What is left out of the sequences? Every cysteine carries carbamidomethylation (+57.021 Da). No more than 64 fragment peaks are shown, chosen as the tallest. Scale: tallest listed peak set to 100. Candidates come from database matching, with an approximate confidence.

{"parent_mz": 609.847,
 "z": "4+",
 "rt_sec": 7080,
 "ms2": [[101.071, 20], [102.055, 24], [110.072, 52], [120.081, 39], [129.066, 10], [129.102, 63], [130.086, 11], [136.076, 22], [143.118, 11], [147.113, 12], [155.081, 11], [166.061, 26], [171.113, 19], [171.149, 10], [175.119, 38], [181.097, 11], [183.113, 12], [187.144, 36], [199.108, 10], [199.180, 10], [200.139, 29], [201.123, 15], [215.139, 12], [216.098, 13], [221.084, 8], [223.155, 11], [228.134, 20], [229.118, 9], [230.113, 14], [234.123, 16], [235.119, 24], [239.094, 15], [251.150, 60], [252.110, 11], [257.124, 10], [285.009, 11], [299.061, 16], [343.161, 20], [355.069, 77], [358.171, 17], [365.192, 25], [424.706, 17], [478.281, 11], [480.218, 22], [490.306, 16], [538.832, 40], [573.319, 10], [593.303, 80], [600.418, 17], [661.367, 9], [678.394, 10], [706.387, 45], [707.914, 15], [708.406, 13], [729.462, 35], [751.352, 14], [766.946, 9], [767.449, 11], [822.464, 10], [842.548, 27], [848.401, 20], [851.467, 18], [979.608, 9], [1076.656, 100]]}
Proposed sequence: IHNIDIPTTQQVPHIEALLKR (99%)
PTMs: none | Theoretical neutral mass: 2435.3649 Da | From protein: Structural maintenance of chromosomes flexible hinge domain-containing protein 1 (SMCHD1, A6NHR9) | Position in protein: 1674-1694 | Organism: Homo sapiens | Residues the ladder does not order: I1-H2, P7-T8, T9-V12, A17-K20
Peaks accounted for:
101.071 → imm(Q)
102.055 → imm(E)
110.072 → imm(H)
171.113 → PT-CO internal
175.119 → y1+
181.097 → PT-H2O internal
199.108 → PT internal
200.139 → y3-NH3++
201.123 → ID-CO internal
223.155 → a2+
228.134 → NI internal
229.118 → ID internal
230.113 → TQ internal
235.119 → PH internal
251.150 → b2+
252.110 → HN internal
257.124 → QQ internal
343.161 → NID internal
358.171 → TQQ internal
365.192 → b3+
478.281 → b4+
480.218 → HNID internal
490.306 → y8++
538.832 → y9++
593.303 → b5+
600.418 → y5+
661.367 → PHIEAL internal
678.394 → a6+
706.387 → b6+
707.914 → y12-NH3++
729.462 → y6+
766.946 → y13++
767.449 → y13++ M+1
842.548 → y7+
979.608 → y8+
1076.656 → y9+

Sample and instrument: The sample is from Homo sapiens. Sample conditions: material: peripheral blood mononuclear cells; treatment: inflammatory stimulation; extract: nuclear proteins; method: Q Exactive LC-MS/MS. The sample was digested using trypsin. Dissociation method: HCD.